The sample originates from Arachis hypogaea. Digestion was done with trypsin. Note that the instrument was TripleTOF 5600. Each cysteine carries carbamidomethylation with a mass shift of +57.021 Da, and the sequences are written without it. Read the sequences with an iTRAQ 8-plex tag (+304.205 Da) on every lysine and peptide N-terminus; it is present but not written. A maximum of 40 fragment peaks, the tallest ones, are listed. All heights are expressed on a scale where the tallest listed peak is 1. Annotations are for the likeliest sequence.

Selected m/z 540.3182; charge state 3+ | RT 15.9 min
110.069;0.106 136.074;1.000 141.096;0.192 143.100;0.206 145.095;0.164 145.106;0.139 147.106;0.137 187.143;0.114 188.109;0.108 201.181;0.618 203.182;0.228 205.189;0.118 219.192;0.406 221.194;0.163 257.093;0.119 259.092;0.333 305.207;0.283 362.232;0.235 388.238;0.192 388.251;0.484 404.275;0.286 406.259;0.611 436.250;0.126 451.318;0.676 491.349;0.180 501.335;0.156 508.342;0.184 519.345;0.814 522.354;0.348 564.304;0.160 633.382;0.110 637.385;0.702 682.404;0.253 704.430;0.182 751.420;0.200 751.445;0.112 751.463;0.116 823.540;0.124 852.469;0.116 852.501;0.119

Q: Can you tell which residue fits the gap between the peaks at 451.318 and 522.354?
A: For a gap of 71.036, the match is alanine (A), with residue mass 71.037.

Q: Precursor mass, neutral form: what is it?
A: 1617.933 Da, from (m/z − 1.00728) × 3.

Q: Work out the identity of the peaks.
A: y1 +K (451.318), y2 +A (522.354), b1 +T (406.259), b2 +L (519.345), b3 +Y (682.404), b2-H2O (501.335), b4-H2O (751.420), b5-H2O (852.469), a2 (491.349), imm Y (136.074)

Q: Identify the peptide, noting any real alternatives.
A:
  TLYSTLNAK, probability 0.98

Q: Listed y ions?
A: y1 and y2.